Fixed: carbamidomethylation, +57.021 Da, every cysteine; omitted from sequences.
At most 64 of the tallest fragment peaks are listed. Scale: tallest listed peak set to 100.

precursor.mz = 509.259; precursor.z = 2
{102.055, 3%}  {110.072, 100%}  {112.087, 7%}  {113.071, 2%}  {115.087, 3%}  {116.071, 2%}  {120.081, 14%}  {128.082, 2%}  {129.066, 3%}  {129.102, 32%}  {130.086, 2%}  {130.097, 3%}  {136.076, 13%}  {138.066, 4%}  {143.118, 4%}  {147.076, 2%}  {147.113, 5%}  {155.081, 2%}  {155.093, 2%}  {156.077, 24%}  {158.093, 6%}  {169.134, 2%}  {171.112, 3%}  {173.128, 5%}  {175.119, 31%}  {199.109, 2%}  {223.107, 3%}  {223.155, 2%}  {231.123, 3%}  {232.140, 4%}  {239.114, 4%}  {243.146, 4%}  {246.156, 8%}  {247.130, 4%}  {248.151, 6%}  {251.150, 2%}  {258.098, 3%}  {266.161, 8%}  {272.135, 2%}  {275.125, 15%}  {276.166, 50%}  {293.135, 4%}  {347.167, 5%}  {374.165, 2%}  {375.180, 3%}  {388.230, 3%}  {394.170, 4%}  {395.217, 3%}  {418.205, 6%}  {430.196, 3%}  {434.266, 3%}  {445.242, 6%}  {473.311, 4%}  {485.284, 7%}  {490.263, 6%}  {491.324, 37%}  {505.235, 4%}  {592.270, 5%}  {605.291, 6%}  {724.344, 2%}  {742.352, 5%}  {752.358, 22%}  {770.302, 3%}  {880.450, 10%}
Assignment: HKFDVDTR
Reliability: very high
Lower-ranked matches: none close
Theoretical neutral mass: 1016.5039 Da | Share of listed intensity explained: 51% | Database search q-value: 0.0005 | Precursor neutral mass: 1016.503 Da
Identified fragments: 175.119 y1+, 276.166 y2+, 490.263 y4+, 605.291 y5+, 752.358 y6+, 880.450 y7+, 266.161 b2+, 742.352 b6+, 158.093 y1-NH3+, 374.165 y3-NH3+, 248.151 b2-H2O+, 395.217 b3-H2O+, 724.344 b6-H2O+, 110.072 H immonium, 112.087 R-NH3 immonium, 120.081 F immonium

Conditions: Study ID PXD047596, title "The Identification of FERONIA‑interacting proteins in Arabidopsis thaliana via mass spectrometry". Taxon: Arabidopsis thaliana. The digest was prepared with trypsin. Run on Q Exactive HF-X, fragmented with HCD.